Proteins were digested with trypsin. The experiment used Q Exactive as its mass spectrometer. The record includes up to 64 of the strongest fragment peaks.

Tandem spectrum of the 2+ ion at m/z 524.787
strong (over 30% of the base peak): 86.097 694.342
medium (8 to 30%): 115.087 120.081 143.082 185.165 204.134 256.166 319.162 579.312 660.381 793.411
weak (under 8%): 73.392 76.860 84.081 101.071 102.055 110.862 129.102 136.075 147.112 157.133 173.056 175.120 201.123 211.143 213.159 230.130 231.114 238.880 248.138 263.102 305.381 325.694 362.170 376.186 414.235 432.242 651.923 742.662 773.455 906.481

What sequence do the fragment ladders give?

Precursor at m/z 524.787 and 2+, hence neutral mass 1047.559 Da.

The y series goes from the C-terminus, and its starting value is water plus a proton (19.018):
y1 147.112: +128.094 = K
y2 204.134: +57.022 = G
y3 319.162: +115.028 = D
y4 432.242: +113.080 = L/I
y5 579.312: +147.070 = F
y6 694.342: +115.030 = D
y7 793.411: +99.069 = V
y8 906.481: +113.070 = L/I
End of the y ladder to MH+: 142.09 = maybe A + A

Starting from a proton (1.007), the b series reads from the N-terminus:
b2 143.082: +142.075 = maybe A + A
b3 256.166: +113.084 = L/I

Reading, N- to C-terminus: {142.075}LVDFLDGK (unresolved stretches are given as masses). Leu and Ile weigh the same, so both are written L.

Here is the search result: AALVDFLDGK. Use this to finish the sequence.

AA weighs 142.074, for the gap of 142.075.
Whole peptide: calculated 1047.560 Da, measured 1047.559.

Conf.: 99%
Peak labels: Imm-K-17 at 84.08, Imm-L/I at 86.10, a2 at 115.09, Imm-F at 120.08, y1-18 at 129.10, b2 at 143.08, y1 at 147.11, internal DG at 173.06, internal LV-28 at 185.17, y2 at 204.13, internal LV at 213.16, b3 at 256.17, internal DF at 263.10, y3 at 319.16, internal VDF at 362.17, internal DFL at 376.19, y4-18 at 414.24, y4 at 432.24, y5 at 579.31, y6 at 694.34, y7 at 793.41, y8 at 906.48